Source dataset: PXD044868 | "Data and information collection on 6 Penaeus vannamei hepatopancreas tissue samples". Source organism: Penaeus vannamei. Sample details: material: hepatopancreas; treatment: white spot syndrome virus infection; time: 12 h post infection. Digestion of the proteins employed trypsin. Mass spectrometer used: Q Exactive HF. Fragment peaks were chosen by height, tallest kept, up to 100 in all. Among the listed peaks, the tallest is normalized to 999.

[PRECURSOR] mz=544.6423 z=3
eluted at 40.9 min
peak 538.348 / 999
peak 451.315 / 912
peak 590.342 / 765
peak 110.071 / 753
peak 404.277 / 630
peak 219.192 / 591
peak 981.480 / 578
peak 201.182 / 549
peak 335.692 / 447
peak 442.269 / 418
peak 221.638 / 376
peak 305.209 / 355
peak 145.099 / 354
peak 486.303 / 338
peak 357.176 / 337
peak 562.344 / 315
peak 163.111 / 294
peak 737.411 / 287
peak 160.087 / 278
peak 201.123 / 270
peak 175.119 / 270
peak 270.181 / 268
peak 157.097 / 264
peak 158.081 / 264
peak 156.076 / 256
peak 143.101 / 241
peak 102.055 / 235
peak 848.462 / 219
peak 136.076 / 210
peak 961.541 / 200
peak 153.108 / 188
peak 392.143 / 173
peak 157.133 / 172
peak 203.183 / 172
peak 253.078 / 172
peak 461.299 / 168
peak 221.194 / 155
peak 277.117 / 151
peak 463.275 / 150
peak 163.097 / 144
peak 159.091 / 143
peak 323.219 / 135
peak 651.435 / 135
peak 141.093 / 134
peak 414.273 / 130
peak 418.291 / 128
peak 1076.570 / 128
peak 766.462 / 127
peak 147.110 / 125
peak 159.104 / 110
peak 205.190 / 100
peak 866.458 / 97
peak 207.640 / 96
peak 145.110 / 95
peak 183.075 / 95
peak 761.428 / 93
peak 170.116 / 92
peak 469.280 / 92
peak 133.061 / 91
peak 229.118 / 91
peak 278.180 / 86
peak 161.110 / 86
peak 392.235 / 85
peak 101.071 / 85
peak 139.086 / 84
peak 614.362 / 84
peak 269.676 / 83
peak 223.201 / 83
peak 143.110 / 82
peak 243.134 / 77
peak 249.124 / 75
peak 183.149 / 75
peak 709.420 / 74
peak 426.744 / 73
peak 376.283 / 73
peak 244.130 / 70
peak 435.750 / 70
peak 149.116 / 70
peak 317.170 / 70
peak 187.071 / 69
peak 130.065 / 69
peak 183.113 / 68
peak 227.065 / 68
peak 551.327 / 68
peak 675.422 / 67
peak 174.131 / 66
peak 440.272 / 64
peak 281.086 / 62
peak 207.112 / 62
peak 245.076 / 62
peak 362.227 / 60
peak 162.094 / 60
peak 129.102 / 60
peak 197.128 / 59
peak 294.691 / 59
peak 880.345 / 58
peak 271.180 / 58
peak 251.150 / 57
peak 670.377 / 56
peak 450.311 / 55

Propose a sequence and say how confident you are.
1) (itraq8)-VGEFEDLSK(itraq8) [99%]

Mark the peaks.
y2 at 538.35, y1 at 451.32, b3 at 590.34, b1 at 404.28, b6 at 981.48, intact tag at 305.21, a3 at 562.34, b4 at 737.41, immonium E at 102.06, int. FED at 392.14, b2 at 461.30, y3 at 651.44, b7-H2O at 1076.57, y4 at 766.46, b5 at 866.46, y2^2+ at 269.68, a4 at 709.42, a1 at 376.28

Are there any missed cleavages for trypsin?
No missed cleavages.

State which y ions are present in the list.
y1, y2, y3 and y4.